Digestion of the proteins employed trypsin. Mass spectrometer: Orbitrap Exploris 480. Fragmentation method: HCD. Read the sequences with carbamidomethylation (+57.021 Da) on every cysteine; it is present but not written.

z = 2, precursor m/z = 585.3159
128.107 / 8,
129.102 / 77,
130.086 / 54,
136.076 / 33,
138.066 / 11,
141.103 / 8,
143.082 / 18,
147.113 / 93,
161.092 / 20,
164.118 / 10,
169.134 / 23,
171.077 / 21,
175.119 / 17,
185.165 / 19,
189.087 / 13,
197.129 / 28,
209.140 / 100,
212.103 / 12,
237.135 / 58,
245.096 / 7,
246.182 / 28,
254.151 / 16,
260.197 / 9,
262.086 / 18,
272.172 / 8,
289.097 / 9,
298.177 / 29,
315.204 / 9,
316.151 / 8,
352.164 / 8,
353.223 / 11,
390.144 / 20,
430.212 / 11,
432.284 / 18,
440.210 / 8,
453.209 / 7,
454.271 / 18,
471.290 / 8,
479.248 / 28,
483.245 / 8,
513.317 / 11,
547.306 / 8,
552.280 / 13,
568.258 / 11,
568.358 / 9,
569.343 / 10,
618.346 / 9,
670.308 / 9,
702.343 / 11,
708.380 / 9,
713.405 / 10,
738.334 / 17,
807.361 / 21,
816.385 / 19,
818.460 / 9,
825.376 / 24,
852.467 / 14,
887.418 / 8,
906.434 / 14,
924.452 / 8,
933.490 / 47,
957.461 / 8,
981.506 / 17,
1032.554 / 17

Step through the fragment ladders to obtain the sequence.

With a charge of 2+, the precursor at m/z 585.3159 amounts to 1168.617 Da as a neutral molecule.

Starting from water plus a proton (19.018), the y series reads from the C-terminus:
y1 147.113: +128.095 = K
y2 246.182: +99.069 = V
y4 432.284: +186.102 = a gap, perhaps S + V
y5 547.306: +115.022 = D
y6 618.346: +71.040 = A
y8 818.460: +200.114 = a gap, perhaps L/I + S, or T + V
y9 933.490: +115.030 = D
y10 1032.554: +99.064 = V
The gap from the last y ion to the whole peptide (MH+) is 137.07, which corresponds to H

b ions read from the N-terminal end; the starting point is a proton (1.007):
b2 237.135: +236.128 = a gap, perhaps H + V
b3 352.164: +115.029 = D
b4 453.209: +101.045 = T
b5 552.280: +99.071 = V
b7 738.334: +186.054 = a gap, perhaps A + D, or E + G
b8 825.376: +87.042 = S
b9 924.452: +99.076 = V
Delta mass, final b ion to full peptide (MH+ minus water): 227.16 = a gap, perhaps K + V

HVDTVADSVVK, calculated mass 1168.609 Da, is the peptide that was matched.

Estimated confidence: 0.90
Interpreted peaks: y1 (147.113) | y2 (246.182) | y4 (432.284) | y5 (547.306) | y6 (618.346) | y8 (818.460) | y9 (933.490) | y10 (1032.554) | b2 (237.135) | b3 (352.164) | b4 (453.209) | b5 (552.280) | b7 (738.334) | b8 (825.376) | b9 (924.452) | y1-H2O (129.102) | y1-NH3 (130.086) | b8-H2O (807.361) | b9-H2O (906.434) | a2 (209.140) | int. VDT (316.151)